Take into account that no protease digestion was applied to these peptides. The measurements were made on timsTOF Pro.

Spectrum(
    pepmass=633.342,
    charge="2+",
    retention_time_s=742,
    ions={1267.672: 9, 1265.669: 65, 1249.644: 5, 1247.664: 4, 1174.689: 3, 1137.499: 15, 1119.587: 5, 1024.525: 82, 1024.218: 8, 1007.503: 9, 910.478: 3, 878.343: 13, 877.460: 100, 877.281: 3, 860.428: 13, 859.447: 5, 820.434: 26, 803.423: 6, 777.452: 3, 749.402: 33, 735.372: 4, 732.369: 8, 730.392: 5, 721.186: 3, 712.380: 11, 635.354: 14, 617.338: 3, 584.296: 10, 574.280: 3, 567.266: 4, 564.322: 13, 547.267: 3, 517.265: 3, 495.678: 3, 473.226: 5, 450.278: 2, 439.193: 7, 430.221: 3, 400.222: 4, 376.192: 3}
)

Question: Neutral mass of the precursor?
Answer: The m/z less the proton mass (1.00728), all multiplied by 2, is 1264.669 Da.

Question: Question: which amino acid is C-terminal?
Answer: F, phenylalanine.

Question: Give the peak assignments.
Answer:
- 450.278: y3
- 564.322: y4
- 635.354: y5
- 749.402: y6
- 820.434: y7
- 877.460: y8
- 1024.525: y9
- 517.265: b6
- 732.369: y6-17
- 803.423: y7-17
- 860.428: y8-17
- 1007.503: y9-17
- 1265.669: prec

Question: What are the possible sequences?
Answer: GALFGANANRKF
Confidence in the match: confident

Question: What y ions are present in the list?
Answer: y3, y4, y5, y6, y7, y8 and y9.